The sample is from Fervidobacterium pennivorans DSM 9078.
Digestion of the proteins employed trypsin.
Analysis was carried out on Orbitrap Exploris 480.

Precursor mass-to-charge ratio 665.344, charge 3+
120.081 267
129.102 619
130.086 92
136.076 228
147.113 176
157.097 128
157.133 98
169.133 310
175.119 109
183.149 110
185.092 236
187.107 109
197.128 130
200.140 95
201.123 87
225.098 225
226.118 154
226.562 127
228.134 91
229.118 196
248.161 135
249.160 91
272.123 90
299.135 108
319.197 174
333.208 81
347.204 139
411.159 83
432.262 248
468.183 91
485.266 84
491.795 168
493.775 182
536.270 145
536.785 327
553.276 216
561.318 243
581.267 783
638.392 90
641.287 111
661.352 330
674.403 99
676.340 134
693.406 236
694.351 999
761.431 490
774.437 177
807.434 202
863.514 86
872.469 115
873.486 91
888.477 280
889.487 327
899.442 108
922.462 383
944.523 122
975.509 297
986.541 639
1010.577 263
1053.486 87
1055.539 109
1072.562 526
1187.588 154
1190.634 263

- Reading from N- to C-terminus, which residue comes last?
  K, that is, lysine.

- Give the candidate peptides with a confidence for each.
  SHGEGLLIDPSNINDIATK
Conf.: firm

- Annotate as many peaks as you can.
  694.35 -> b7+, 581.27 -> b6+, 129.10 -> y1-H2O+, 1072.56 -> y10+, 922.46 -> b9+, 661.35 -> y6+, 536.79 -> y10++, 975.51 -> y9+, 888.48 -> y8+, 185.09 -> internal PS, 225.10 -> b2+, 553.28 -> a6+, 807.43 -> b8+, 229.12 -> internal ID, 774.44 -> y7+, 147.11 -> y1+, 319.20 -> y3+, 1187.59 -> y11+, 248.16 -> y2+, 676.34 -> b7-H2O+, 157.10 -> internal PS-CO, 641.29 -> internal PSNIND, 1055.54 -> y10-NH3+, 299.14 -> internal PSN, 200.14 -> internal NI-CO, 130.09 -> y1-NH3+, 468.18 -> b5+, 228.13 -> internal NI, 201.12 -> internal ID-CO, 411.16 -> b4+

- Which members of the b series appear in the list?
  b2, b4, b5, b6, b7, b8 and b9.